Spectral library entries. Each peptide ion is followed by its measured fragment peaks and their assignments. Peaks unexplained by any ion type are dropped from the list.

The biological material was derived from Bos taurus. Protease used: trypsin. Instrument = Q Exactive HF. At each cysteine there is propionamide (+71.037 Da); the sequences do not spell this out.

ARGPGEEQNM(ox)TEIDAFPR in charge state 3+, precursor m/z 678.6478
	(155.081 17) [internal-GP]
	(175.119 25) [y1]
	(231.098 20) [internal-TE]
	(272.170 40) [y2]
	(419.243 28) [y3]
	(490.275 82) [y4]
	(543.742 21) [b10 2+]
	(568.281 21) [b6]
	(605.301 100) [y5]
	(697.319 30) [b7]
	(718.388 85) [y6]
	(825.386 44) [b8]
	(847.431 74) [y7]
	(939.430 29) [b9]
	(948.475 57) [y8]
Estimated probability: 99%

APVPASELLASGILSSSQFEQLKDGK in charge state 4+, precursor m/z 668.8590
	(204.134 45) [y2]
	(319.161 27) [y3]
	(447.256 22) [y4]
	(590.296 21) [y10 2+]
	(611.335 28) [internal-PASELL]
	(652.326 38) [b7]
	(677.331 85) [y12 2+]
	(733.880 72) [y13 2+]
	(734.376 80) [y13 2+ 13C]
	(747.406 22) [b8-H2O]
	(765.409 100) [b8]
	(818.932 30) [y15 2+]
	(862.445 62) [y16 2+]
	(878.497 40) [b9]
	(946.490 25) [y8-H2O]
	(964.512 31) [y8]
	(1093.571 29) [b12]
	(1353.658 27) [y12]
Estimated probability: 99%

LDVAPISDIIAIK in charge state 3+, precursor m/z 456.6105
	(130.085 37) [y1-NH3]
	(147.113 44) [y1]
	(201.121 38) [a2]
	(316.149 33) [internal-ISD]
	(328.185 59) [b3]
	(331.235 48) [y3]
	(399.223 79) [b4]
	(444.316 100) [y4]
	(496.272 43) [b5]
	(557.398 52) [y5]
	(759.462 99) [y7]
Estimated probability: 99%